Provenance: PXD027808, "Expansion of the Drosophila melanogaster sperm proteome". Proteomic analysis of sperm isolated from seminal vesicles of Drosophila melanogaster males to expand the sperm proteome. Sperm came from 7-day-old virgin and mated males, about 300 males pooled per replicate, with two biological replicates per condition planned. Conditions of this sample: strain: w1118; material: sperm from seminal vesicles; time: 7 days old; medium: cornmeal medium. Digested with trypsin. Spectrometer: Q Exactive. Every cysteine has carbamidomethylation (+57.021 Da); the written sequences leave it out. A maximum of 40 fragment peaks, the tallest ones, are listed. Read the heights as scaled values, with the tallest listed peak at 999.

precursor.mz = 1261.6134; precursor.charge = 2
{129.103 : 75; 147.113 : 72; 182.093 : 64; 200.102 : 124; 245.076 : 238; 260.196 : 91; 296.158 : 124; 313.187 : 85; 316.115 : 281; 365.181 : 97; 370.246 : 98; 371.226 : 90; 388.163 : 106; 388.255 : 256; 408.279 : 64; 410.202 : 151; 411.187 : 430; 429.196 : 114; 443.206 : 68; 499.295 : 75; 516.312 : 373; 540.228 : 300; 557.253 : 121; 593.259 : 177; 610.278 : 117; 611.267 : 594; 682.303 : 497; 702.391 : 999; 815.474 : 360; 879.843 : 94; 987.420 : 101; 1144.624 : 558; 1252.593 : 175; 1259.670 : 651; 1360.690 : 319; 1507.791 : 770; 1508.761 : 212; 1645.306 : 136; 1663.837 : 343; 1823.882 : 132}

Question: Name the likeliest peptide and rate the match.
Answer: QALDEAACGVFTN[Deamidated]SEILWQQIK
Match confidence: near certain, 99%
Alternatives: none close

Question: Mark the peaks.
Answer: 129.103 (y1-H2O); 147.113 (y1); 182.093 (b2-H2O); 200.102 (b2); 245.076 (int DE); 260.196 (y2); 296.158 (b3-NH3); 313.187 (b3); 316.115 (int DEA); 370.246 (y3-H2O); 371.226 (y3-NH3); 388.163 (int ACGV); 388.255 (y3); 410.202 (b4-H2O); 411.187 (b4-NH3); 429.196 (int ALDE); 499.295 (y4-NH3); 516.312 (y4); 540.228 (b5-NH3); 557.253 (b5); 610.278 (b6-H2O); 611.267 (b6-NH3); 682.303 (b7-NH3); 702.391 (y5); 815.474 (y6); 1144.624 (y9); 1252.593 (precursor-H2O²⁺); 1259.670 (y10); 1360.690 (y11); 1507.791 (y12); 1663.837 (y14); 1823.882 (y15)

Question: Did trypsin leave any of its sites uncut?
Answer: Zero missed sites.

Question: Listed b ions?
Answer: b2, b3 and b5.

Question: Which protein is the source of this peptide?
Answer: Cytosol aminopeptidase (S-Lap2, Q9VSM7), residues 424 to 445.

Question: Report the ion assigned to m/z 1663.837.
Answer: m/z 1663.837, ion y14, the last 14 residues (GVFTNSEILWQQIK), charge 1+.